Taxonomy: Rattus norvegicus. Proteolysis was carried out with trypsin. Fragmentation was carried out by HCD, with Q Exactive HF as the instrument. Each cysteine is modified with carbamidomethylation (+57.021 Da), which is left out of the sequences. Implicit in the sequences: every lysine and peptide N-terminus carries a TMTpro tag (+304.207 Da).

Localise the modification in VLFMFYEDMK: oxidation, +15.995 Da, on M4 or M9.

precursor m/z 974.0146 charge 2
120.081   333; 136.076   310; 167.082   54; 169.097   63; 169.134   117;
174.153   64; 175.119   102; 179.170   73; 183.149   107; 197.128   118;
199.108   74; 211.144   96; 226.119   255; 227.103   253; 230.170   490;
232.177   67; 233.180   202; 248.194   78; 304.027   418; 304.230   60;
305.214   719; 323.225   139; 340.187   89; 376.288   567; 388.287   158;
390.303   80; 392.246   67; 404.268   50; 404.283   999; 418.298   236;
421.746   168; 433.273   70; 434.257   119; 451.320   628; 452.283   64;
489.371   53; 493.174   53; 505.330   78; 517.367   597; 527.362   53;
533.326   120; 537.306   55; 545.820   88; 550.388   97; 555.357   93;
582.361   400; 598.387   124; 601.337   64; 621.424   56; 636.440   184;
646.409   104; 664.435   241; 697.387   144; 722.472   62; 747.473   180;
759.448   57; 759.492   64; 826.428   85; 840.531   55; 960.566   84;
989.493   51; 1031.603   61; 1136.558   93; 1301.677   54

The modified residue is M4: VLFM(ox)FYEDMK. M4 accounts for y2 at 582.361, y3 at 697.387 and y6 at 1136.558, which M9 cannot do.

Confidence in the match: 99%
Ions assigned: b1 = 404.283, tag ion = 305.214, y1 = 451.320, b2 = 517.367, a1 = 376.288, y2 = 582.361, imm(F) = 120.081, imm(Y) = 136.076, b3 = 664.435, a3 = 636.440, b4-CH4SO = 747.473, y3 = 697.387, y6 = 1136.558, y4 = 826.428, b8-CH4SO = 1301.677, a2 = 489.371, y5 = 989.493